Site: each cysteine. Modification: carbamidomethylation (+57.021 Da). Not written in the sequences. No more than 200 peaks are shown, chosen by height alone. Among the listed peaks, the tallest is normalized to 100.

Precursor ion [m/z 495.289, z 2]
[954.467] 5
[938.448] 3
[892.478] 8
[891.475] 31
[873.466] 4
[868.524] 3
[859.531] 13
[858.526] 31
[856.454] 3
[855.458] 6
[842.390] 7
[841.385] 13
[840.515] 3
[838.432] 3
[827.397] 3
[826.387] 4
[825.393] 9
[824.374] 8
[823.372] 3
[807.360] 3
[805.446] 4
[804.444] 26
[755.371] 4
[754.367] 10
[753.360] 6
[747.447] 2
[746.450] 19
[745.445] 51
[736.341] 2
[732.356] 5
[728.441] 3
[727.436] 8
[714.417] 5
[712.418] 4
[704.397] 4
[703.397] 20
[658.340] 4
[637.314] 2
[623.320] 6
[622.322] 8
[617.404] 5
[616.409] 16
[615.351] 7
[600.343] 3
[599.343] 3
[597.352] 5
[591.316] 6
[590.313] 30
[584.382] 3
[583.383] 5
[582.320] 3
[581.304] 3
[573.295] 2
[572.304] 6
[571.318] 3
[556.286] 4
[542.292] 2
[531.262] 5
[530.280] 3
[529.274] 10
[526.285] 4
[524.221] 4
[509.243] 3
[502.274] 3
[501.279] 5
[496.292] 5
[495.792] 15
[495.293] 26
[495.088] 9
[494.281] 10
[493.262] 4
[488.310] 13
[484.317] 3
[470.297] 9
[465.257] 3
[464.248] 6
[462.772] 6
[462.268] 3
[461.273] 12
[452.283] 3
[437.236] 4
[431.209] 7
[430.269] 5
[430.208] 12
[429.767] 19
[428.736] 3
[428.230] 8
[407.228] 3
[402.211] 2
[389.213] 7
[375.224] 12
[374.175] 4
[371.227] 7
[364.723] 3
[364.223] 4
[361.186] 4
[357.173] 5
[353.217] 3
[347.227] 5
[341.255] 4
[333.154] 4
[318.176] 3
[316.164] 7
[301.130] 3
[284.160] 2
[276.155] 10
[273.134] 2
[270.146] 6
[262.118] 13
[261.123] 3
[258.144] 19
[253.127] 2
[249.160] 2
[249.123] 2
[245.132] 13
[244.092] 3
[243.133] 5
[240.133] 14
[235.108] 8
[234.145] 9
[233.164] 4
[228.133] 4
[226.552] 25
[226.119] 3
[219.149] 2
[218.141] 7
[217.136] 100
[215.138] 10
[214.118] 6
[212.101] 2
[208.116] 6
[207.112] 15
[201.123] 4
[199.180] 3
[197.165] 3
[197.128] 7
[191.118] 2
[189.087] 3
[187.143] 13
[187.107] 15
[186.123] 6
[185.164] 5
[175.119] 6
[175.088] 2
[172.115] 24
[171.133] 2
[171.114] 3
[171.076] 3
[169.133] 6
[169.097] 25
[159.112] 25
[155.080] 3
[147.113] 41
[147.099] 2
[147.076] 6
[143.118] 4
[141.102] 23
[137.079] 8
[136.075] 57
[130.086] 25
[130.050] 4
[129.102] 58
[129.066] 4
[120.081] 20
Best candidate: MIEKLVQ(+0.98)K (leaning, 75%)
Precursor neutral mass: 988.563 Da
Explained peaks: 217.136 is a2, 129.102 is y1-H2O, 745.445 is y6, 147.113 is y1, 858.526 is y7, 130.086 is y1-NH3, 746.450 is y6+i, 258.144 is y2-H2O, 429.767 is y7(2+), 616.409 is y5, 245.132 is b2, 859.531 is y7+i, 488.310 is y4, 375.224 is y3, 276.155 is y2, 470.297 is y4-H2O, 727.436 is y6-H2O, 218.141 is a2+i, 615.351 is b5, 371.227 is internal-IEK, 714.417 is b6, 597.352 is b5-H2O, 430.269 is y7(2+)+i, 364.223 is y6-H2O(2+), 341.255 is internal-KLV, 374.175 is b3, 728.441 is y6-H2O+i, 840.515 is y7-H2O, 502.274 is b4, 353.217 is internal-IEK-H2O, 364.723 is y6-H2O(2+)+i, 747.447 is y6+2i

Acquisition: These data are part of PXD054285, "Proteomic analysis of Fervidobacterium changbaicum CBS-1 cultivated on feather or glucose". In terms of species, the sample is from Fervidobacterium changbaicum. Sample conditions: strain: CBS-1; genome: CP026721. Peptides were produced with trypsin as the protease. Measured on Orbitrap Exploris 480.